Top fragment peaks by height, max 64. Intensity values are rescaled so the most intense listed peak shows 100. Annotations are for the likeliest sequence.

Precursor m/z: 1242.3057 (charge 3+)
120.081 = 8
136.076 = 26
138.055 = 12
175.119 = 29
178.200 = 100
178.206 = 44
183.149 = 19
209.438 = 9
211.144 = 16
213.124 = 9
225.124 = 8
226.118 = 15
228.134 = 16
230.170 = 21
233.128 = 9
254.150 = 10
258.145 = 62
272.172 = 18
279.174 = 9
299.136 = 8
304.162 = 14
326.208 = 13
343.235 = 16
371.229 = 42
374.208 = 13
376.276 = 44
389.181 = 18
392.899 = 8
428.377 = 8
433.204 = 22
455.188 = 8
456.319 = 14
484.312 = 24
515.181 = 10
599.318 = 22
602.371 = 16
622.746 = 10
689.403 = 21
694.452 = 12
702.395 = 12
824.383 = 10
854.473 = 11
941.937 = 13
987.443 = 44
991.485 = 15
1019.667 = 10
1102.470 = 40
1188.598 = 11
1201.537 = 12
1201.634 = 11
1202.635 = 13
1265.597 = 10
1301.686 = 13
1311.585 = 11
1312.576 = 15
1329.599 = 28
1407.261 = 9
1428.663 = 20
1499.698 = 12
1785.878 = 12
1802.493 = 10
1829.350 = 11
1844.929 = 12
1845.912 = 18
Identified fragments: 175.119: y1 | 304.162: y2 | 433.204: y3 | 824.383: y6 | 987.443: y7 | 1102.470: y8 | 1201.537: y9 | 1329.599: y10 | 1428.663: y11 | 1499.698: y12 | 258.145: b3 | 371.229: b4 | 484.312: b5 | 694.452: b7 | 1311.585: y10-H2O | 1312.576: y10-NH3 | 343.235: a4 | 456.319: a5 | 374.208: int. YPL | 389.181: int. PQY | 599.318: int. PIPQY | 136.076: imm. Y
Interpretation: TGVLIPIPQYPLYSAALAELDAVQVDYYLDEER, fairly confident, 90%
Modified residues: none
Theoretical neutral mass: 3723.8924 Da
Precursor error: +0.8 ppm
Cleavages seen: 14 of 32
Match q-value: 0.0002
From protein: Alanine aminotransferase 1 (Gpt, Q8QZR5)
Protein positions: 180-212
Taxon: Mus musculus
Residues the ladder does not order: T1-V3, P6-I7, P8-D21, Y28-D30

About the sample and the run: The sample was taken from Mus musculus. Sample conditions: run type: fraction series; material: liver; genotype: Hlcs floxed; time: 24 h fasted; tmt mix: eGFP-injected control and iCre-injected Hlcs liver knockout; fraction: 3. Cleaved with trypsin. Peptides were fragmented with HCD and the spectra were recorded on Orbitrap Fusion Lumos.